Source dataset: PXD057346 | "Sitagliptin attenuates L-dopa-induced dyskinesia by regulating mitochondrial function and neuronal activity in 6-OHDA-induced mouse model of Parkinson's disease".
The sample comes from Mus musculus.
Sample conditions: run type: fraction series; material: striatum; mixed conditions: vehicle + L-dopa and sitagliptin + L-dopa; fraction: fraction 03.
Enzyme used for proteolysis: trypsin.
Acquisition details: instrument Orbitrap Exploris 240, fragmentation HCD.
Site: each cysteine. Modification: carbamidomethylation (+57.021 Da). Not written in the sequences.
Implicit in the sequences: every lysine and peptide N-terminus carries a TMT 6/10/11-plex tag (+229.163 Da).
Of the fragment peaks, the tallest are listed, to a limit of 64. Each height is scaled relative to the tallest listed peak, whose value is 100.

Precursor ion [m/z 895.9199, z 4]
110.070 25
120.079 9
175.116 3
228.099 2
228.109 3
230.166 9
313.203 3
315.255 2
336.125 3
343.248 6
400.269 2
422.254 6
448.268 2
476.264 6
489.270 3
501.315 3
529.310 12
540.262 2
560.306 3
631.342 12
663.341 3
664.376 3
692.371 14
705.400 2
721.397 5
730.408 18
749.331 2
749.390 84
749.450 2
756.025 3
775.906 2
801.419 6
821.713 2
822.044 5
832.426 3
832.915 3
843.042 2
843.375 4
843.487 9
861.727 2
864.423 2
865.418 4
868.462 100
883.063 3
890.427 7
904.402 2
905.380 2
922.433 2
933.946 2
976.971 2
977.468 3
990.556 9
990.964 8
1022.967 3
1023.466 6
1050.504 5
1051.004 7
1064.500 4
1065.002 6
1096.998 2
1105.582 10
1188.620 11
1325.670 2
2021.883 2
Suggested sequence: M(ox)YPIDFEKDDDSNFHM(ox)DFIVAASNLR
Probability: 90%
Mods: oxidation on M1 and oxidation on M16
Elemental formula: C153[13C]8H240N36[15N]2O50S2
Error: -15.4 ppm
Intensity explained: 49%
Neutral mass: 3579.650 Da
Residues the ladder does not order: M1-Y2, P3-D5, F6-D11, S12-N13, F14-M16, S23-L25
Marked peaks:
110.07 → Imm-H
120.08 → Imm-F
175.12 → y1
230.17 → cleaved tag
422.25 → y8++
476.26 → b2-CH4SO
489.27 → y4
540.26 → b2
560.31 → y5
631.34 → y6
730.41 → y7
749.39 → internal-DFEK
801.42 → b5-CH4SO
843.49 → y8
865.42 → b5
922.43 → b11++
990.56 → y9
1022.97 → b13++
1023.47 → b13++ 13C
1105.58 → y10
1188.62 → y11-CH4SO
1325.67 → y12-CH4SO